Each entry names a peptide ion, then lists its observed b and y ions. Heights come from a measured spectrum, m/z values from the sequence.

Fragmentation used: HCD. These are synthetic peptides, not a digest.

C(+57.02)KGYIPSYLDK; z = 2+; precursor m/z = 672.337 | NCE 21
m/z:147.113 | h:12.0 | ann:y1
m/z:262.140 | h:13.3 | ann:y2
m/z:289.133 | h:46.0 | ann:b2
m/z:346.154 | h:6.9 | ann:b3
m/z:375.224 | h:4.0 | ann:y3
m/z:509.218 | h:19.9 | ann:b4
m/z:592.322 | h:9.1 | ann:y10++
m/z:622.302 | h:45.3 | ann:b5
m/z:625.319 | h:2.1 | ann:y5
m/z:722.372 | h:78.9 | ann:y6
m/z:835.456 | h:24.1 | ann:y7
m/z:969.450 | h:3.7 | ann:b8
m/z:998.519 | h:7.6 | ann:y8
m/z:1055.541 | h:100.0 | ann:y9
m/z:1082.534 | h:9.4 | ann:b9
m/z:1197.561 | h:12.8 | ann:b10

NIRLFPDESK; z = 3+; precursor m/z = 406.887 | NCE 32
m/z:147.113 | h:20.4 | ann:y1
m/z:192.621 | h:6.3 | ann:b3++
m/z:228.134 | h:5.1 | ann:b2
m/z:234.145 | h:57.2 | ann:y2
m/z:249.163 | h:1.8 | ann:b4++
m/z:288.137 | h:45.8 | ann:y5++
m/z:361.671 | h:1.0 | ann:y6++
m/z:363.187 | h:21.5 | ann:y3
m/z:384.235 | h:67.4 | ann:b3
m/z:478.214 | h:45.3 | ann:y4
m/z:496.264 | h:8.3 | ann:y8++
m/z:497.319 | h:55.6 | ann:b4
m/z:552.806 | h:4.6 | ann:y9++
m/z:575.267 | h:100.0 | ann:y5
m/z:644.388 | h:19.8 | ann:b5
m/z:722.336 | h:2.0 | ann:y6

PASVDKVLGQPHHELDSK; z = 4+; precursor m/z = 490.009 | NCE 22
m/z:147.113 | h:2.6 | ann:y1
m/z:169.097 | h:7.6 | ann:b2
m/z:234.145 | h:48.8 | ann:y2
m/z:256.129 | h:1.2 | ann:b3
m/z:299.663 | h:1.0 | ann:b6++
m/z:349.198 | h:10.3 | ann:b7++
m/z:355.198 | h:1.2 | ann:b4
m/z:364.682 | h:6.0 | ann:y6++
m/z:405.740 | h:4.8 | ann:b8++
m/z:410.559 | h:2.2 | ann:b12+++
m/z:420.883 | h:1.6 | ann:y11+++
m/z:453.905 | h:5.1 | ann:y12+++
m/z:456.246 | h:3.2 | ann:b13+++
m/z:462.256 | h:1.5 | ann:y4
m/z:470.225 | h:6.3 | ann:b5
m/z:481.738 | h:11.5 | ann:y8++
m/z:496.604 | h:4.1 | ann:y13+++
m/z:498.280 | h:1.1 | ann:b10++
m/z:499.260 | h:5.9 | ann:b14+++
m/z:567.969 | h:1.1 | ann:y15+++
m/z:574.278 | h:19.5 | ann:y10++
m/z:575.297 | h:100.0 | ann:b16+++
m/z:591.298 | h:4.2 | ann:y5
m/z:596.979 | h:23.7 | ann:y16+++
m/z:598.320 | h:10.0 | ann:b6
m/z:604.308 | h:3.8 | ann:b17+++
m/z:615.336 | h:5.7 | ann:b12++
m/z:620.659 | h:19.9 | ann:y17+++
m/z:630.820 | h:27.0 | ann:y11++
m/z:680.354 | h:7.1 | ann:y12++
m/z:728.357 | h:2.1 | ann:y6

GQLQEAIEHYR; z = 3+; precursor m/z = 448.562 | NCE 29
m/z:175.119 | h:17.6 | ann:y1
m/z:186.087 | h:100.0 | ann:b2
m/z:238.124 | h:10.7 | ann:y3++
m/z:299.171 | h:9.8 | ann:b3
m/z:302.646 | h:6.8 | ann:y4++
m/z:338.182 | h:27.1 | ann:y2
m/z:359.188 | h:20.1 | ann:y5++
m/z:394.706 | h:26.0 | ann:y6++
m/z:459.227 | h:31.2 | ann:y7++
m/z:475.241 | h:53.4 | ann:y3
m/z:523.257 | h:26.3 | ann:y8++
m/z:579.799 | h:52.7 | ann:y9++
m/z:585.283 | h:1.2 | ann:b10++
m/z:604.284 | h:87.1 | ann:y4
m/z:627.310 | h:2.5 | ann:b6
m/z:717.368 | h:42.7 | ann:y5
m/z:788.405 | h:59.6 | ann:y6
m/z:917.448 | h:91.0 | ann:y7
m/z:1045.506 | h:4.6 | ann:y8

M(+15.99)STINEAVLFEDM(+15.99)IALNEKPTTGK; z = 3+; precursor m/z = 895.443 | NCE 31
m/z:147.113 | h:7.2 | ann:y1
m/z:204.134 | h:12.4 | ann:y2
m/z:235.075 | h:83.5 | ann:b2
m/z:305.182 | h:14.4 | ann:y3
m/z:336.122 | h:20.3 | ann:b3
m/z:406.230 | h:3.6 | ann:y4
m/z:449.206 | h:5.1 | ann:b4
m/z:503.282 | h:100.0 | ann:y5
m/z:529.796 | h:8.3 | ann:y10++
m/z:563.249 | h:3.6 | ann:b5
m/z:631.377 | h:19.6 | ann:y6
m/z:659.855 | h:3.7 | ann:y12++
m/z:692.292 | h:6.6 | ann:b6
m/z:717.369 | h:4.4 | ann:y13++
m/z:760.420 | h:15.1 | ann:y7
m/z:763.329 | h:7.2 | ann:b7
m/z:781.890 | h:6.6 | ann:y14++
m/z:855.424 | h:17.3 | ann:y15++
m/z:862.398 | h:11.4 | ann:b8
m/z:874.463 | h:32.6 | ann:y8
m/z:911.966 | h:17.5 | ann:y16++
m/z:961.501 | h:12.9 | ann:y17++
m/z:987.547 | h:25.9 | ann:y9
m/z:997.019 | h:10.0 | ann:y18++
m/z:1058.584 | h:39.1 | ann:y10
m/z:1061.540 | h:4.7 | ann:y19++
m/z:1118.562 | h:7.8 | ann:y20++
m/z:1171.668 | h:8.5 | ann:y11
m/z:1318.703 | h:6.6 | ann:y12
m/z:1562.773 | h:4.7 | ann:y14
m/z:1709.841 | h:6.2 | ann:y15

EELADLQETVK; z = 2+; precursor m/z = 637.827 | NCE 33
m/z:147.113 | h:18.1 | ann:y1
m/z:246.181 | h:10.0 | ann:y2
m/z:259.092 | h:86.8 | ann:b2
m/z:347.229 | h:28.6 | ann:y3
m/z:359.211 | h:1.9 | ann:y6++
m/z:372.177 | h:12.3 | ann:b3
m/z:416.724 | h:0.4 | ann:y7++
m/z:443.214 | h:1.3 | ann:b4
m/z:452.243 | h:1.1 | ann:y8++
m/z:476.271 | h:28.6 | ann:y4
m/z:508.785 | h:1.3 | ann:y9++
m/z:558.241 | h:1.9 | ann:b5
m/z:604.330 | h:34.8 | ann:y5
m/z:671.325 | h:0.9 | ann:b6
m/z:717.414 | h:55.9 | ann:y6
m/z:799.383 | h:0.3 | ann:b7
m/z:832.441 | h:100.0 | ann:y7
m/z:903.478 | h:96.7 | ann:y8
m/z:928.426 | h:0.3 | ann:b8
m/z:1016.562 | h:39.4 | ann:y9
m/z:1145.605 | h:1.5 | ann:y10

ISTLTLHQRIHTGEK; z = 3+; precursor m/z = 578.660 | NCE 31
m/z:147.113 | h:16.4 | ann:y1
m/z:201.123 | h:18.1 | ann:b2
m/z:276.155 | h:2.2 | ann:y2
m/z:302.171 | h:2.2 | ann:b3
m/z:333.177 | h:4.5 | ann:y3
m/z:434.225 | h:9.1 | ann:y4
m/z:484.767 | h:2.8 | ann:y8++
m/z:553.297 | h:14.7 | ann:y9++
m/z:571.283 | h:4.0 | ann:y5
m/z:609.839 | h:10.4 | ann:y10++
m/z:660.363 | h:37.2 | ann:y11++
m/z:684.367 | h:1.6 | ann:y6
m/z:716.905 | h:21.5 | ann:y12++
m/z:767.428 | h:68.7 | ann:y13++
m/z:794.434 | h:4.3 | ann:b14++
m/z:810.944 | h:100.0 | ann:y14++
m/z:840.469 | h:2.6 | ann:y7
m/z:968.527 | h:3.5 | ann:y8
m/z:1105.586 | h:3.5 | ann:y9

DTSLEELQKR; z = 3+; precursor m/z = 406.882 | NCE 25
m/z:175.119 | h:5.1 | ann:y1
m/z:216.140 | h:0.6 | ann:y3++
m/z:217.082 | h:14.3 | ann:b2
m/z:272.682 | h:1.9 | ann:y4++
m/z:303.214 | h:3.1 | ann:y2
m/z:337.203 | h:3.7 | ann:y5++
m/z:401.725 | h:21.1 | ann:y6++
m/z:431.272 | h:5.0 | ann:y3
m/z:458.267 | h:31.6 | ann:y7++
m/z:501.783 | h:100.0 | ann:y8++
m/z:544.357 | h:5.9 | ann:y4
m/z:552.306 | h:4.4 | ann:y9++
m/z:673.399 | h:10.1 | ann:y5
m/z:802.442 | h:16.8 | ann:y6

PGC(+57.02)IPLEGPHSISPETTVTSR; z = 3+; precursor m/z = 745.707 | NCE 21
m/z:155.081 | h:6.0 | ann:b2
m/z:175.119 | h:2.0 | ann:y1
m/z:315.112 | h:26.5 | ann:b3
m/z:428.196 | h:37.8 | ann:b4
m/z:445.733 | h:3.5 | ann:y8++
m/z:489.249 | h:2.2 | ann:y9++
m/z:529.758 | h:7.0 | ann:b10++
m/z:573.274 | h:8.6 | ann:b11++
m/z:629.816 | h:10.6 | ann:b12++
m/z:638.333 | h:2.4 | ann:b6
m/z:673.332 | h:18.1 | ann:b13++
m/z:706.362 | h:5.1 | ann:y13++
m/z:734.873 | h:23.7 | ann:y14++
m/z:767.376 | h:6.9 | ann:b7
m/z:799.394 | h:2.7 | ann:y15++
m/z:890.458 | h:16.7 | ann:y8
m/z:904.463 | h:100.0 | ann:y17++
m/z:961.005 | h:12.1 | ann:y18++
m/z:977.490 | h:13.0 | ann:y9
m/z:1041.020 | h:9.0 | ann:y19++
m/z:1069.531 | h:12.5 | ann:y20++

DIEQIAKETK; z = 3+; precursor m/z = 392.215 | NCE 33
m/z:147.113 | h:57.9 | ann:y1
m/z:229.118 | h:15.4 | ann:b2
m/z:248.160 | h:79.2 | ann:y2
m/z:253.153 | h:2.2 | ann:y4++
m/z:288.671 | h:11.2 | ann:y5++
m/z:345.213 | h:13.3 | ann:y6++
m/z:358.161 | h:3.2 | ann:b3
m/z:377.203 | h:32.4 | ann:y3
m/z:409.243 | h:6.8 | ann:y7++
m/z:473.764 | h:14.9 | ann:y8++
m/z:505.298 | h:40.9 | ann:y4
m/z:530.306 | h:2.8 | ann:y9++
m/z:576.335 | h:100.0 | ann:y5
m/z:689.419 | h:58.5 | ann:y6
m/z:817.478 | h:3.4 | ann:y7
m/z:946.520 | h:1.1 | ann:y8

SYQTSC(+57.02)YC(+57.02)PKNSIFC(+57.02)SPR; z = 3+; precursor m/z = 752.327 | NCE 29
m/z:175.119 | h:13.7 | ann:y1
m/z:251.103 | h:34.9 | ann:b2
m/z:272.172 | h:8.6 | ann:y2
m/z:359.204 | h:7.6 | ann:y3
m/z:379.161 | h:7.5 | ann:b3
m/z:519.234 | h:6.8 | ann:y4
m/z:554.782 | h:5.3 | ann:y9++
m/z:603.308 | h:25.4 | ann:y10++
m/z:666.303 | h:38.5 | ann:y5
m/z:683.324 | h:17.8 | ann:y11++
m/z:764.855 | h:21.3 | ann:y12++
m/z:779.387 | h:6.8 | ann:y6
m/z:844.871 | h:33.5 | ann:y13++
m/z:866.419 | h:18.2 | ann:y7
m/z:888.387 | h:74.8 | ann:y14++
m/z:938.911 | h:100.0 | ann:y15++
m/z:980.462 | h:22.9 | ann:y8
m/z:1002.940 | h:59.2 | ann:y16++
m/z:1205.609 | h:46.6 | ann:y10

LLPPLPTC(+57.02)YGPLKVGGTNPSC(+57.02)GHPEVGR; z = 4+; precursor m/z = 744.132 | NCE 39
m/z:175.119 | h:11.1 | ann:y1
m/z:227.175 | h:8.9 | ann:b2
m/z:232.140 | h:11.7 | ann:y2
m/z:279.156 | h:5.0 | ann:y5++
m/z:324.228 | h:0.6 | ann:b3
m/z:331.209 | h:17.5 | ann:y3
m/z:347.685 | h:3.8 | ann:y6++
m/z:456.211 | h:4.9 | ann:y8++
m/z:460.251 | h:5.7 | ann:y4
m/z:499.727 | h:5.3 | ann:y9++
m/z:548.254 | h:28.6 | ann:y10++
m/z:551.271 | h:2.1 | ann:y16+++
m/z:557.304 | h:100.0 | ann:y5
m/z:605.275 | h:4.3 | ann:y11++
m/z:621.316 | h:0.7 | ann:y18+++
m/z:655.799 | h:1.1 | ann:y12++
m/z:684.310 | h:1.9 | ann:y13++
m/z:694.363 | h:8.2 | ann:y6
m/z:712.820 | h:6.9 | ann:y14++
m/z:748.021 | h:1.5 | ann:y21+++
m/z:751.385 | h:16.1 | ann:y7
m/z:762.355 | h:5.6 | ann:y15++
m/z:781.704 | h:1.1 | ann:y22+++
m/z:814.055 | h:2.9 | ann:y23+++
m/z:826.402 | h:3.7 | ann:y16++
m/z:911.415 | h:14.3 | ann:y8
m/z:931.471 | h:2.1 | ann:y18++
m/z:959.981 | h:2.2 | ann:y19++
m/z:998.447 | h:10.1 | ann:y9
m/z:1041.513 | h:1.4 | ann:y20++
m/z:1095.500 | h:25.6 | ann:y10
m/z:1209.543 | h:3.9 | ann:y11
m/z:1220.578 | h:2.1 | ann:y23++
m/z:1367.612 | h:1.8 | ann:y13
m/z:1424.634 | h:6.4 | ann:y14
m/z:1523.702 | h:3.1 | ann:y15